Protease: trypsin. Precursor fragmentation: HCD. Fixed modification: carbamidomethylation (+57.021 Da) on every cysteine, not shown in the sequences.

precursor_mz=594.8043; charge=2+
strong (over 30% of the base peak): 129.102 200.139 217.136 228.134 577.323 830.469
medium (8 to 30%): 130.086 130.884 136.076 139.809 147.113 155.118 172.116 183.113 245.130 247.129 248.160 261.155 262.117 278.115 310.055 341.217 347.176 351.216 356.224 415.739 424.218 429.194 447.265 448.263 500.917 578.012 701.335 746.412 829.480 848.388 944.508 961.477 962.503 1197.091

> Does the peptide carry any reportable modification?
None to report.

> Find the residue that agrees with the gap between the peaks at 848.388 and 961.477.
Gap 113.089: leucine or isoleucine (L/I), residue mass 113.084.

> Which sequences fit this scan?
NLLFNYYNK (0.99)

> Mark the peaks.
{"y1": 147.113, "y2": 261.155, "y3": 424.218, "y6": 848.388, "y7": 961.477, "b2": 228.134, "b3": 341.217, "y1-H2O": 129.102, "y1-NH3": 130.086, "a2": 200.139, "immonium Y": 136.076}

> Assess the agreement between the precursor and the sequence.
Theoretical m/z 594.8060; mass error -2.9 ppm.